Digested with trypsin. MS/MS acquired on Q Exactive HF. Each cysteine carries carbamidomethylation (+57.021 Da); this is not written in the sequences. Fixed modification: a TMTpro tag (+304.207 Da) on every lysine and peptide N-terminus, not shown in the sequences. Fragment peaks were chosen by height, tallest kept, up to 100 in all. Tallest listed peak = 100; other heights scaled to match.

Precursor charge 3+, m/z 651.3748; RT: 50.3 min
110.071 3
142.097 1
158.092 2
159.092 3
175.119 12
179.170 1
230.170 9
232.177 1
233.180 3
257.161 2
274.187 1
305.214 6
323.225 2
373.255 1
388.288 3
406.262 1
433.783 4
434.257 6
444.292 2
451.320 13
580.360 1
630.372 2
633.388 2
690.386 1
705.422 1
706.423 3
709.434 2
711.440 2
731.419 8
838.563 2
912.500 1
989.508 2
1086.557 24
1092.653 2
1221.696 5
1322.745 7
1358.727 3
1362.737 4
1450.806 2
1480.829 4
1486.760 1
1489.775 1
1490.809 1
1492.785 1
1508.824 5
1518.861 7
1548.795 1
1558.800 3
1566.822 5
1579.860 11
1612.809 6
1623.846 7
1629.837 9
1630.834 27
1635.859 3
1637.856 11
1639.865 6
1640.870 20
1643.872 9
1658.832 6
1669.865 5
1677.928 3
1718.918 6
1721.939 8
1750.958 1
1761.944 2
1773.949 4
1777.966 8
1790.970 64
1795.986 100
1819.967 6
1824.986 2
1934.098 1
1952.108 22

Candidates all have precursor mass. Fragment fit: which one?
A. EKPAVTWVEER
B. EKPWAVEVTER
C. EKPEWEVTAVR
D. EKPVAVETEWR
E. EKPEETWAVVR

(E)

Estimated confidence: firm, 99%
Peaks accounted for:
  1086.557 y9
  1952.108 parent
  175.119 y1
  1579.860 b8
  731.419 y6
  1518.861 y10
  1322.745 b6
  305.214 intact tag
  434.257 b1
  1508.824 b7
  1221.696 b5
  433.783 b2^2
  1480.829 a7
  159.092 immonium W
  838.563 a2
  257.161 y2-NH3
  630.372 y5
  1092.653 b4
  444.292 y4
  989.508 y8
  158.092 y1-NH3
  274.187 y2
  406.262 a1
  373.255 y3
  1490.809 b7-H2O